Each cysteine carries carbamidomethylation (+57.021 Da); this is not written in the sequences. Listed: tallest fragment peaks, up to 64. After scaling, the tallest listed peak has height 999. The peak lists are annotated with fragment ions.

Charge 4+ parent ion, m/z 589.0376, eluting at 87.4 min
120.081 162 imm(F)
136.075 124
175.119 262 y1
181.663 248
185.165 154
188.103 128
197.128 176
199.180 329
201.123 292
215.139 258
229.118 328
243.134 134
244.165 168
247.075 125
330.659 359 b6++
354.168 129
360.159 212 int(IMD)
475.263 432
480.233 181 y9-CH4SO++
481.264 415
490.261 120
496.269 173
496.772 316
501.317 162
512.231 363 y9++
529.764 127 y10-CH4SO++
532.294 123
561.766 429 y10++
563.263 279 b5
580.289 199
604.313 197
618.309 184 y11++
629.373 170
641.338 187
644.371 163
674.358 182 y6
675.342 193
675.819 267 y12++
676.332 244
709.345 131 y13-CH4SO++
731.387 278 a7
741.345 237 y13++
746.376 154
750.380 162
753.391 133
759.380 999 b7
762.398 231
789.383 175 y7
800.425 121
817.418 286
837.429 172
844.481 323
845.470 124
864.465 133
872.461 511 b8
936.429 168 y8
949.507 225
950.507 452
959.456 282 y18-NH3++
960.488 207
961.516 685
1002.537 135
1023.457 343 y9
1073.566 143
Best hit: FRDGSPVIMDLVSM[+15.9949]DNADAKR, very strong, 99%
Modifications: oxidation on M14
Molecular formula: C98H161N29O34S2
Theoretical neutral mass: 2352.1202 Da
Stretches of unproven order: F1-S5, N16-K20
Apparently also in the isolation window: ELELLDHVAAAEGATAR [z=3] - 243.134 [b2] | 475.263 [y5] | 675.342 [y7] | 746.376 [y8] | 817.418 [y9] | 949.507 [b8]

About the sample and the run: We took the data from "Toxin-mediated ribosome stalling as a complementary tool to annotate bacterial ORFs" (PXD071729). This sample is of Mycobacterium tuberculosis H37Rv origin. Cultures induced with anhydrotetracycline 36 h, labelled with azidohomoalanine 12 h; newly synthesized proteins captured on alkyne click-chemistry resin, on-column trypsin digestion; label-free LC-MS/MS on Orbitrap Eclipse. The peptides come from proteins digested with trypsin. Acquisition was done on Orbitrap Eclipse.